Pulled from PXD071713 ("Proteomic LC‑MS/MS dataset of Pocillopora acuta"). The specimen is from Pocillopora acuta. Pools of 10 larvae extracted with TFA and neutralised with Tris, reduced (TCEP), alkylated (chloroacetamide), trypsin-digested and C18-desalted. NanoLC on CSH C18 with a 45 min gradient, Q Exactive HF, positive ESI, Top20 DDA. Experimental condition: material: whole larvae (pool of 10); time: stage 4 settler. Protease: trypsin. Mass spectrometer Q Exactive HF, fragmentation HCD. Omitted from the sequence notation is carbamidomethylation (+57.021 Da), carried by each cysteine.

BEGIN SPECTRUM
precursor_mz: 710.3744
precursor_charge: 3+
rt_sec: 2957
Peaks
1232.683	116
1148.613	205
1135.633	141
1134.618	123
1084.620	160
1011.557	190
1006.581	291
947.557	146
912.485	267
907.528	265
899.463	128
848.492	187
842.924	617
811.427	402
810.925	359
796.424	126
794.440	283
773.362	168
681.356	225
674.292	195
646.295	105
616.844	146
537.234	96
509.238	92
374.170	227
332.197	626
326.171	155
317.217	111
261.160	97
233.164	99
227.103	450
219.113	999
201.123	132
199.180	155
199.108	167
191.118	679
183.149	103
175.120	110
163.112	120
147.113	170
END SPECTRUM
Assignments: 147.113 y1, 191.118 a2, 199.108 internal-PE-CO, 201.123 y4-NH3++, 219.113 b2, 227.103 internal-PE, 233.164 internal-FL-CO, 261.160 internal-FL, 317.217 y3, 332.197 b3, 374.170 internal-PEF, 537.234 internal-PEFY, 674.292 internal-PEFYH, 773.362 internal-PEFYHV, 810.925 y14-CH4SO++, 811.427 y14-CH4SO++ isotope, 842.924 y14++, 848.492 y8-CH4SO, 899.463 y15++, 912.485 y8, 947.557 y9-CH4SO, 1011.557 y9, 1084.620 y10-CH4SO, 1148.613 y10
Putative IDs:
* AFLLPEFYHVTVM[+15.9949]FTGIK	99%
Chemical formula: C104H153N21O25S | Error: -2.5 ppm | Bond coverage: 8 of 17 | Observed mass: 2128.101 Da | Order not fixed by the main ion series: A1-F2, P5-Y8, T11-T15, G16-I17